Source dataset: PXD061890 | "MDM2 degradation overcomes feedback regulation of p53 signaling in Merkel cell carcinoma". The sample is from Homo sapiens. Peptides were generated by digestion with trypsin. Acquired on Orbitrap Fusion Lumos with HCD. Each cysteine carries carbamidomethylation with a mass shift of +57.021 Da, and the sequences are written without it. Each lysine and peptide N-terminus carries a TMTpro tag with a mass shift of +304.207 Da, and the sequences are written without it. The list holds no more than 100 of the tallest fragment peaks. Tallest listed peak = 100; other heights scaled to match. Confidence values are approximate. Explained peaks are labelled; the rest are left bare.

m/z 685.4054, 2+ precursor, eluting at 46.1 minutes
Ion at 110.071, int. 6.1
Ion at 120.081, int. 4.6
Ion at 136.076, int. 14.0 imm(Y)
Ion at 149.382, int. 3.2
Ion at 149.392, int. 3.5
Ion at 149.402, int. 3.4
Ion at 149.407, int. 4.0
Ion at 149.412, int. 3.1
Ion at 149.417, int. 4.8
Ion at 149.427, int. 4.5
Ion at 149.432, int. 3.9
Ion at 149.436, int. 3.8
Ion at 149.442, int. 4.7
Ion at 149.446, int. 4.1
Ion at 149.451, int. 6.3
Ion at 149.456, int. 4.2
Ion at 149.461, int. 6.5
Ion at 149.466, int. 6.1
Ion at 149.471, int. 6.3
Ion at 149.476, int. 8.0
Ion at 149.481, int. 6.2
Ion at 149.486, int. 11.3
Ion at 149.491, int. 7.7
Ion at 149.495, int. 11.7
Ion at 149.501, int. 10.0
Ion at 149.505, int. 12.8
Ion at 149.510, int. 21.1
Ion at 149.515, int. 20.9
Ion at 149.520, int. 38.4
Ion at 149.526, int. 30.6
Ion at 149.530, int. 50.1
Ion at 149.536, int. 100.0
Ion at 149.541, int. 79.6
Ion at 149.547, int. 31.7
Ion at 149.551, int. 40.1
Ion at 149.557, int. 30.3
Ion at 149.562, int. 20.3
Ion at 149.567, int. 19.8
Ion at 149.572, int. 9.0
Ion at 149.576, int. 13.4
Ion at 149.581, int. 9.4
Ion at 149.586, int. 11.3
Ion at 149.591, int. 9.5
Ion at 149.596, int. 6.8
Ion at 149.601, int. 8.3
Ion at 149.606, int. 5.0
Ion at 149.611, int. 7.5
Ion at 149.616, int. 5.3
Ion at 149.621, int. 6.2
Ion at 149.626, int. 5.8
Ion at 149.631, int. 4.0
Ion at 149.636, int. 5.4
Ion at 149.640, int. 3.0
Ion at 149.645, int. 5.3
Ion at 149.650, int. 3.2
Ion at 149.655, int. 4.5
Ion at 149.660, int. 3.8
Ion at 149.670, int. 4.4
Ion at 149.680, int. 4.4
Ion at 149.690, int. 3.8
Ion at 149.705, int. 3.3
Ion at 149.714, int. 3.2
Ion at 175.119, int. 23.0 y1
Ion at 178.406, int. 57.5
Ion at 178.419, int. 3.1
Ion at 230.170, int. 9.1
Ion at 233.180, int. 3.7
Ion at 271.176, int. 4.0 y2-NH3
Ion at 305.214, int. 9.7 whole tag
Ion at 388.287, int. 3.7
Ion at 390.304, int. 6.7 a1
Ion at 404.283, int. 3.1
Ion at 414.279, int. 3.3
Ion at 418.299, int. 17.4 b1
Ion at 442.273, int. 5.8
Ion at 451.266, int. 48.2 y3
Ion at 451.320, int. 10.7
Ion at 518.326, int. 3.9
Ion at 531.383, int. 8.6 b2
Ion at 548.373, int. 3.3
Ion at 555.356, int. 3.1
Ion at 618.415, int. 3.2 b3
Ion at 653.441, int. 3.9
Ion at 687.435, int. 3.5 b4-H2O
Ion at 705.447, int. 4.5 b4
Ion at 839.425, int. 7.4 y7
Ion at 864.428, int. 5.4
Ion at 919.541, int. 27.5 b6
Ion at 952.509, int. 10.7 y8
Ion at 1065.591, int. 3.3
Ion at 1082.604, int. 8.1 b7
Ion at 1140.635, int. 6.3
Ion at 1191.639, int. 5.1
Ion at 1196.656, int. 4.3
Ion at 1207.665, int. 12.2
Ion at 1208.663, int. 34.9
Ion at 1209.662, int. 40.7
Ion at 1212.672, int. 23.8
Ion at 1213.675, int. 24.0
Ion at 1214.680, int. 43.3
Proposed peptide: LISSVDYLR
Certainty: 90%
PTMs: only the fixed ones
Precursor mass error: +1.8 ppm
Share of listed intensity explained: 15%
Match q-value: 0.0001
Measured neutral mass: 1368.796 Da